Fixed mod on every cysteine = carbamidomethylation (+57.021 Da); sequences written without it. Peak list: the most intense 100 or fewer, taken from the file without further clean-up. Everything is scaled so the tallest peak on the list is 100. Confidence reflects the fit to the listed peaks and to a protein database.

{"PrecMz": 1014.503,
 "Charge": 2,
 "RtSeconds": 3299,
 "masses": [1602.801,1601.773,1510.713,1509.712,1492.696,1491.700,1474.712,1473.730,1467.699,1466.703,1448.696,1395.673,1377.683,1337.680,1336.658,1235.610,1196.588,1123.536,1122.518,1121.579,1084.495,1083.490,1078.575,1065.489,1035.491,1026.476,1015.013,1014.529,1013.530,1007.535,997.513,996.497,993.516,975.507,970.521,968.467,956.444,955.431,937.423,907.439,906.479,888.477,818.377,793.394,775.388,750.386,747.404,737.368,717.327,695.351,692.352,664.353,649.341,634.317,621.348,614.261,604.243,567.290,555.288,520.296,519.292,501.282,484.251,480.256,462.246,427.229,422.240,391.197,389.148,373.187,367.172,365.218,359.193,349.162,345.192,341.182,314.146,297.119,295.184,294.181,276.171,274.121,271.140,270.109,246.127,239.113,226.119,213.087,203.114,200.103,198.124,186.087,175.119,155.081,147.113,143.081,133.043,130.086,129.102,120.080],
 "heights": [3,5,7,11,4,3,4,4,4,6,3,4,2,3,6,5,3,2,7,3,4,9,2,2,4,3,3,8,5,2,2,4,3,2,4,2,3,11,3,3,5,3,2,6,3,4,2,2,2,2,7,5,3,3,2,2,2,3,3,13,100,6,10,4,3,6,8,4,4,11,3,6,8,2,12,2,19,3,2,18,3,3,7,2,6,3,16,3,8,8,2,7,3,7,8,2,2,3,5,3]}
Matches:
* [+43.0058]-AAQIGAHTLSGACLDPGAFK (very strong, 99%)
Formula: C87H138N26O28S; Bonds covered: 17 of 19; Protein match: Electron transfer flavoprotein-ubiquinone oxidoreductase, mitochondrial (ETFDH, Q16134); Protein positions: 106-125; Species: Homo sapiens; Stretches of unproven order: A1-A2, G11-A12
Assignments: 120.080: Imm-F, 129.102: y1-H2O, 130.086: y1-NH3, 133.043: Imm-C(cam), 147.113: y1, 155.081: internal PG, 186.087: b2, 200.103: internal AQ, 213.087: internal DP, 226.119: internal PGA, 239.113: internal HT, 246.127: internal CL-CO, 270.109: internal DPG, 274.121: internal CL, 276.171: y2-H2O, 294.181: y2, 295.184: y2 isotope, 297.119: b3-NH3, 314.146: b3, 359.193: internal TLSG, 365.218: y3, 367.172: internal GAHT, 373.187: internal PGAF, 389.148: internal CLD, 422.240: y4, 427.229: b4, 484.251: b5, 519.292: y5, 520.296: y5 isotope, 555.288: b6, 634.317: y6, 664.353: a7, 692.352: b7, 737.368: y14++, 747.404: y7, 775.388: b8-H2O, 793.394: b8, 906.479: b9, 907.439: y8, 975.507: b10-H2O, 993.516: b10, 1035.491: y10, 1121.579: b12, 1122.518: y11, 1235.610: y12, 1336.658: y13, 1491.700: b15-H2O, 1492.696: b15-NH3, 1509.712: b15, 1510.713: b15 isotope, 1601.773: y16

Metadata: Sample from Homo sapiens. Sample conditions: clinical group: histologically normal; time: adult; material: monocytes; extract: basic reversed-phase peptide fractionation; method: basic reversed-phase fractionation, LTQ Orbitrap Elite; fraction: 24. Digestion of the proteins employed trypsin. Fragmentation was done with HCD.